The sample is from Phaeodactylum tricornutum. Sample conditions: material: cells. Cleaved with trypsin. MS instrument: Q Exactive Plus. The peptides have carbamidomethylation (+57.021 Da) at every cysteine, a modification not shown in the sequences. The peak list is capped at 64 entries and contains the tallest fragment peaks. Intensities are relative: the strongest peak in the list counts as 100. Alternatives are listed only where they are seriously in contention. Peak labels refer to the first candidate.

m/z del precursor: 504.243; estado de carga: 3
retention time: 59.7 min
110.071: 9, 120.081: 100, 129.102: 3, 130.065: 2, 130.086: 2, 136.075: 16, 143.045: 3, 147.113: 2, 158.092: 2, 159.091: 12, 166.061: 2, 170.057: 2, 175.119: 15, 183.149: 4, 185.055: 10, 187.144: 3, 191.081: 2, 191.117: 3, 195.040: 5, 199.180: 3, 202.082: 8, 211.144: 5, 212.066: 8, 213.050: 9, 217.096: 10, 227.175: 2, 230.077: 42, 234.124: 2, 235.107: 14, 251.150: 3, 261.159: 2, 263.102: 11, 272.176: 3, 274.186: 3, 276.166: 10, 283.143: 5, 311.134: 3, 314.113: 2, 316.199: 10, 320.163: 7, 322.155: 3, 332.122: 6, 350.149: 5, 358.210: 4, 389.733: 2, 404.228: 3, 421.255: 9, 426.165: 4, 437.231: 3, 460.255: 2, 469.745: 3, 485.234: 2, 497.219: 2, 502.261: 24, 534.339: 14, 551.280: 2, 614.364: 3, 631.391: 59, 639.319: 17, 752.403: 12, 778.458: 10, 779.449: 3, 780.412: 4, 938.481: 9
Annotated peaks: 110.07 (immonium H) | 120.08 (immonium F) | 136.08 (immonium Y) | 158.09 (y1-NH3) | 159.09 (immonium W) | 175.12 (y1) | 235.11 (a2) | 251.15 (int(IH)) | 263.10 (b2) | 276.17 (y2) | 320.16 (y5++) | 322.16 (int(YW-CO)) | 350.15 (int(YW)) | 426.17 (int(DFY)) | 437.23 (int(WIH)) | 469.75 (y7++) | 485.23 (y4-NH3) | 497.22 (int(FYW)) | 502.26 (y4) | 551.28 (y8++) | 639.32 (y5) | 752.40 (y6) | 938.48 (y7)
Candidate peptides:
- FDFYWIHPETR (very high)
Modified residues: none | Formula: C74H95N17O18 | Calculated mass: 1509.7041 Da | Cleavages seen: 8 of 10 | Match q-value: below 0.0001 | Protein match: Uncharacterized protein (PTTT1_LOCUS48542, A0A8J9TM68) | Residues: 73-83 | Organism: Phaeodactylum tricornutum | Neutral mass: 1509.707 Da